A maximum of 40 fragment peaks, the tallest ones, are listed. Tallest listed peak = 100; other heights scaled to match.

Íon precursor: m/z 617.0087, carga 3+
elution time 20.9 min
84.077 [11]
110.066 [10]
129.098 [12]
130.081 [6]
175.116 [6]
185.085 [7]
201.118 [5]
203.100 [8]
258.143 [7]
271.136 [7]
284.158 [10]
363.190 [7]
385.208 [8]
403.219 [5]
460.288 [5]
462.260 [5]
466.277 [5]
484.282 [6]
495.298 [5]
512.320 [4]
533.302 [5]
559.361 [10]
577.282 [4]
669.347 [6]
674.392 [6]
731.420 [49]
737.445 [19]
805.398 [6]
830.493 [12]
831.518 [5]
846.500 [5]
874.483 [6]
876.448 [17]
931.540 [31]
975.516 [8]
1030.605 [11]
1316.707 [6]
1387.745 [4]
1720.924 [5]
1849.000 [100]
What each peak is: y3 363.190; y4 462.260; y5 533.302; y8 876.448; y9 975.516; y13++ 669.347; y17 1720.924; b5 512.320; b8 737.445; b9 874.483; b13 1316.707; b14 1387.745; y2-H2O 258.143; b5-NH3 495.298; a9 846.500; p 1849.000; int PGAHVD 577.282
Leading candidate: KGVNLPGAHVDLDAVSEK
Confidence in the match: 90%
Modifications: none | Elemental formula: C80H133N23O27 | Precursor mass error: +16.3 ppm | Matched intensity: 47% | Cleavages seen: 8 of 17 | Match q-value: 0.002 | Protein match: Pyruvate kinase (MS3_08937, A0A095B084) | Location: 222-239 | Residues whose order the peaks leave open: G2-L5, P6-A8, D11-D13, S16-K18

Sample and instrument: The sample originates from Schistosoma haematobium. Recorded for this sample: run type: fraction series; strain: Egyptian strain; extract: OFFGEL fraction, trypsin digest; fraction: 10. The proteins underwent trypsin digestion. The instrument was TripleTOF 5600.